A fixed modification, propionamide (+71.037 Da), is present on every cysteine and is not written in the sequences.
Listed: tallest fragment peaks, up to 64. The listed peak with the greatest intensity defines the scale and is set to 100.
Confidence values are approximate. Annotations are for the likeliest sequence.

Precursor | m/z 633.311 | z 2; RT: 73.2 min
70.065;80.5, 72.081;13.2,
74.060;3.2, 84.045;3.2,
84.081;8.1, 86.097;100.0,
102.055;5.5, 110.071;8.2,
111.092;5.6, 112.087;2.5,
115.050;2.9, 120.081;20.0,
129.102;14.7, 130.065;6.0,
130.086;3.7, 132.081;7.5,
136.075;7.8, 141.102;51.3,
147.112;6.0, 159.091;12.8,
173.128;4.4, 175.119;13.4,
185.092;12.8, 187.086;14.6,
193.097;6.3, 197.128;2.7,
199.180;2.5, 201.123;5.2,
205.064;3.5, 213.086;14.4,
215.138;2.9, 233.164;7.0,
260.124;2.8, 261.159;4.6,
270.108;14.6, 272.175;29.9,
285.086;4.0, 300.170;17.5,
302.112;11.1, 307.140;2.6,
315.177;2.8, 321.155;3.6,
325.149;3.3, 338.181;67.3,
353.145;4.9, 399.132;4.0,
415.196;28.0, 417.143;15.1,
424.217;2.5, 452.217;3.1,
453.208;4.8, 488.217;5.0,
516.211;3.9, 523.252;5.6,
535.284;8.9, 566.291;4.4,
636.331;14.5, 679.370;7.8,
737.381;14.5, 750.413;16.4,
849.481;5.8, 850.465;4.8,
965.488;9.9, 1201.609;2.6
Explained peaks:
70.065 → Imm-P
72.081 → Imm-V
86.097 → Imm-L/I
112.087 → Imm-R-NH3
136.075 → Imm-Y
175.119 → y1
185.092 → a2
205.064 → internal-GM(+15.99)
213.086 → b2
270.108 → b3
321.155 → y2-NH3
338.181 → y2
353.145 → b4-CH4SO
399.132 → b4-H2O
417.143 → b4
453.208 → y3
488.217 → a5
516.211 → b5
523.252 → b6-CH4SO
566.291 → y4
636.331 → b7-CH4SO
679.370 → y5
750.413 → y6
849.481 → y7
Ranking:
1. PDGM(+15.99)VALLDYR (secure)
Mods: oxidation on M4; Intensity explained: 54%; Bonds covered: 9 of 10; Protein: Translationally-controlled tumor protein (TPT1, P13693); Protein positions: 142-152; Protein's organism: Homo sapiens

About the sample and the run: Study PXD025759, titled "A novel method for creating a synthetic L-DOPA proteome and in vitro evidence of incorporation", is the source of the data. Taxonomy: Homo sapiens. Conditions of this sample: strain: SH-SY5Y; material: cell lysate tryptic digest (pooled, untreated cells); treatment: tyrosinase conversion; dose: tyrosinase:peptide 1:1. Proteolytic enzyme: trypsin. Analysis was carried out on Q Exactive.